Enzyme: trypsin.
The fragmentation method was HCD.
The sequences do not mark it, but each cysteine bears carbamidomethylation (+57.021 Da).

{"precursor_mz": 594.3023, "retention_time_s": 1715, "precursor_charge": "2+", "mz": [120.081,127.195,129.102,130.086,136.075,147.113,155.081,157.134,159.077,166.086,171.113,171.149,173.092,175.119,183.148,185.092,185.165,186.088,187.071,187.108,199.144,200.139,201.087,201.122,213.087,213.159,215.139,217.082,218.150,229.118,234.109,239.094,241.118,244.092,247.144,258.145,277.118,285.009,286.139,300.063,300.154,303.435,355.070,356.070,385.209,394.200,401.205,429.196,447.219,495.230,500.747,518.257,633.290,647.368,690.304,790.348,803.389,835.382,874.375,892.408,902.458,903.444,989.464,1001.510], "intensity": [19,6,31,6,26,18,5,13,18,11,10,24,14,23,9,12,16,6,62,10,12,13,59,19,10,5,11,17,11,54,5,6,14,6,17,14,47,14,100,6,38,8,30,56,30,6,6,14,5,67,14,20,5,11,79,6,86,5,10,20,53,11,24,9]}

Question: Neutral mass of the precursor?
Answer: 1186.590 Da; that is (m/z − 1.00728) times 2.

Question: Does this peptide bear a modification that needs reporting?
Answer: The answer is no.

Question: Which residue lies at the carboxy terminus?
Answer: K (lysine).

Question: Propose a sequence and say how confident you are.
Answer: DAVVIGDANDAK
Probability: 99%

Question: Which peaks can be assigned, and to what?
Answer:
m/z 286.139: b3
m/z 803.389: y8
m/z 690.304: y7
m/z 187.071: b2
m/z 902.458: y9
m/z 129.102: y1-H2O
m/z 385.209: b4
m/z 518.257: y5
m/z 201.122: y2-NH3
m/z 147.113: y1
m/z 159.077: a2
m/z 258.145: a3
m/z 200.139: y2-H2O
m/z 218.150: y2
m/z 130.086: y1-NH3
m/z 244.092: int GDA
m/z 447.219: y4

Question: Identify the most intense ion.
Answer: The peak at m/z 286.139 is assigned to b3, which represents the first 3 residues (DAV), charge 1+.

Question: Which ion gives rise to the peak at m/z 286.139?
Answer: m/z 286.139 corresponds to b3, i.e. the first 3 residues (DAV), charge 1+.